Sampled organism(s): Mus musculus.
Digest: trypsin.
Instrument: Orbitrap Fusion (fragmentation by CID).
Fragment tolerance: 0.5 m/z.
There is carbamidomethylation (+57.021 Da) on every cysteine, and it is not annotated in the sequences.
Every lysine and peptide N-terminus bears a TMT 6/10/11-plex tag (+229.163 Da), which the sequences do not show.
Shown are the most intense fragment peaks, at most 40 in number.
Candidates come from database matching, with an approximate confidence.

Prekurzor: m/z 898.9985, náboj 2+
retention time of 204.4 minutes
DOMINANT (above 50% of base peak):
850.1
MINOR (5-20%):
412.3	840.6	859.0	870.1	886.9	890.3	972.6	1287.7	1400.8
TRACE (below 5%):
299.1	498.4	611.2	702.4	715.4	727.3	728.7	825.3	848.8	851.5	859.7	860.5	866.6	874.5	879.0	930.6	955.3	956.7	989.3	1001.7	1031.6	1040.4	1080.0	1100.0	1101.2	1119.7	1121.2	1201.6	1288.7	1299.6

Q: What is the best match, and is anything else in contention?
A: S[Phospho]LPAFPTYLPLIR, 99%

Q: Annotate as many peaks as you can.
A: 412.3: b2-H3PO4, 498.4: y4, 727.3: b5-H3PO4, 825.3: b5, 850.1: precursor-H3PO4++, 972.6: y8, 1119.7: y9, 1201.6: b9-H3PO4, 1287.7: y11, 1288.7: y11 isotope, 1299.6: b9, 1400.8: y12